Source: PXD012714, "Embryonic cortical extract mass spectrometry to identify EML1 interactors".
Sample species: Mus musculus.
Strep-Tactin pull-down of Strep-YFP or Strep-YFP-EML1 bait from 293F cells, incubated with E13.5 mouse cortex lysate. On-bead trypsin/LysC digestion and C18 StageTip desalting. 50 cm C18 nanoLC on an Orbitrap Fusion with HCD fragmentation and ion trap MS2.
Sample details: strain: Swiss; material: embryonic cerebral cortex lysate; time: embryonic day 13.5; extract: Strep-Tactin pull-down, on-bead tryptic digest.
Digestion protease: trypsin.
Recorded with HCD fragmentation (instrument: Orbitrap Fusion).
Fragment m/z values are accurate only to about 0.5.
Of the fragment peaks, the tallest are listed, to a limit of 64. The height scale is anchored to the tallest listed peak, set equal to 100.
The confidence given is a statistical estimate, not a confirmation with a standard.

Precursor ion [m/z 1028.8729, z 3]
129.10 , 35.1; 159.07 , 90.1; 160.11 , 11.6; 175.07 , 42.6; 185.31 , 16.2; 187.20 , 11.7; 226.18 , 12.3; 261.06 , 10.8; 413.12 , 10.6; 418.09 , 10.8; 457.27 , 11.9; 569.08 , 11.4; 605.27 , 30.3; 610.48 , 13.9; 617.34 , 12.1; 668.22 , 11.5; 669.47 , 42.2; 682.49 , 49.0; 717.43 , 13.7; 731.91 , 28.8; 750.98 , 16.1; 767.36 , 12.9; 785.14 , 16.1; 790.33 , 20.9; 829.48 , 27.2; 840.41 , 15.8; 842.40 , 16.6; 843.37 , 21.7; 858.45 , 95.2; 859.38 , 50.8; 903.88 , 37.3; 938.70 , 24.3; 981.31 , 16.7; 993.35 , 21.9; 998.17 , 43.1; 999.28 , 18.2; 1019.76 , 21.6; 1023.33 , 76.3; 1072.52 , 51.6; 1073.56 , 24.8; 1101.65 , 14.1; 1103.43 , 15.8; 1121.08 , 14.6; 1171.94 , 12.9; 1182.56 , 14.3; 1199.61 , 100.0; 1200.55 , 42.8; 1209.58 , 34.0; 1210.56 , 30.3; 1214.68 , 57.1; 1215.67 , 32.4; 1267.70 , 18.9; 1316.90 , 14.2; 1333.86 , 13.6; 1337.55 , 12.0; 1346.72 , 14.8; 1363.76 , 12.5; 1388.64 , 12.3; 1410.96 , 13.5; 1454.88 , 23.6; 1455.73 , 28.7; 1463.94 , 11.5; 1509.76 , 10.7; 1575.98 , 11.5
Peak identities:
- y1, 175.07
- y3, 418.09
- y5, 717.43
- y9, 1072.52
- y10, 1209.58
- y10(2+), 605.27
- y11, 1337.55
- y11(2+), 669.47
- y13, 1509.76
- y16(3+), 617.34
- y19(2+), 1103.43
- y20(2+), 1171.94
- y23(3+), 903.88
- b2, 261.06
- b8, 993.35
- b11, 1363.76
- b11(2+), 682.49
- b12(2+), 731.91
- b13, 1575.98
- b16(2+), 938.70
- b21(3+), 790.33
- b25(2+), 1455.73
- b17-H2O(2+), 998.17
- imm. W, 159.07
- y9 iso1, 1073.56
- y10 iso1, 1210.56
Hits: {"FIDNPRHIEIQVLGDKHGNALWLNER": "very high"}
Mods: none
Elemental formula: C138H214N42O39
Mass error: -2.7 ppm
Matched intensity: 43%
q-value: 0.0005
Source protein: Propionyl-CoA carboxylase alpha chain, mitochondrial (Pcca, Q91ZA3)
Protein positions: 259-284
Taxon: Mus musculus
Stretches of unproven order: F1-I2, N4-R6, E9-I10, G14-D15, G18-L21, W22-L23, N24-E25